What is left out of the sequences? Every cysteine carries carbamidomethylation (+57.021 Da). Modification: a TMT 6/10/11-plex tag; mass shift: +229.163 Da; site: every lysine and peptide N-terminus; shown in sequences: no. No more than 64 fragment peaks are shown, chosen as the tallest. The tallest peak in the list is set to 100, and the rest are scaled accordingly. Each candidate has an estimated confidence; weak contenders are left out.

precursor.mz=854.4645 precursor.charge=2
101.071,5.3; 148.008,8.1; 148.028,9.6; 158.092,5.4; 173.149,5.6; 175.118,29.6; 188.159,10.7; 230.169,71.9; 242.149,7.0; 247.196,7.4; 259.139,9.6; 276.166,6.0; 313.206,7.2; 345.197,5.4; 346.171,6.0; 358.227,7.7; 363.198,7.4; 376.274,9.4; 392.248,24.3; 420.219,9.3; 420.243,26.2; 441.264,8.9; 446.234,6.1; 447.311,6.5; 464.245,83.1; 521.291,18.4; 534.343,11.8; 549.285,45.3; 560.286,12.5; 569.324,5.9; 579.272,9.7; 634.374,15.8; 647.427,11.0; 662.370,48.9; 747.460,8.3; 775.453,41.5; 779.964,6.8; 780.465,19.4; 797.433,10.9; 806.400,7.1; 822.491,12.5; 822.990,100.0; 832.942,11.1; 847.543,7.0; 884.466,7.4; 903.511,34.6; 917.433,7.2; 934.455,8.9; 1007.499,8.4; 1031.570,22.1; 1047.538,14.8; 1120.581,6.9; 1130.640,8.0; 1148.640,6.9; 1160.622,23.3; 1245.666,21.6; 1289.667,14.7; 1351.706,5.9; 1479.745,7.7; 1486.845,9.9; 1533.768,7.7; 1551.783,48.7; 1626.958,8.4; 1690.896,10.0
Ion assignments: 175.118: y1 +R | 276.166: y2 +T | 363.198: y3 +S | 464.245: y4 +T | 420.243: b1 +W(+3.99) | 549.285: b2 +E | 662.370: b3 +L | 775.453: b4 +L | 903.511: b5 +Q | 1031.570: b6 +Q | 1130.640: b7 +V | 158.092: y1-NH3 | 259.139: y2-NH3 | 346.171: y3-NH3 | 446.234: y4-H2O | 392.248: a1 | 521.291: a2 | 634.374: a3 | 747.460: a4 | 242.149: int(LQ) | 101.071: immonium Q | 230.169: tag ion
Leading candidate: W(+3.99)ELLQQVNTSTR - strong, 90%
Formula: C71[13C]4H123N20[15N]O24; Theoretical neutral mass: 1706.9154 Da; Mass error: -0.6 ppm; Explained intensity: 50%; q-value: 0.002; From protein: Keratin, type II cytoskeletal 1b (Krt77, Q6IFZ6); Taxon: Mus musculus; Order taken from the database: none

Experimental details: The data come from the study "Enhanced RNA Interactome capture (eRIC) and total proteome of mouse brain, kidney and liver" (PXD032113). Material from Mus musculus was analysed. Organ cryosections UV-crosslinked (254 nm) or not, lysed, poly(A) RNPs captured on LNA2.T beads and RNase-eluted; SP3 digestion, TMT10plex labelling, high-pH fractionation; nano-LC C18 on Orbitrap Fusion Lumos, positive DDA. Conditions of this sample: strain: C57BL/6J; genotype: wild type. Digestion was done with trypsin. The measurements were made on Orbitrap Fusion Lumos.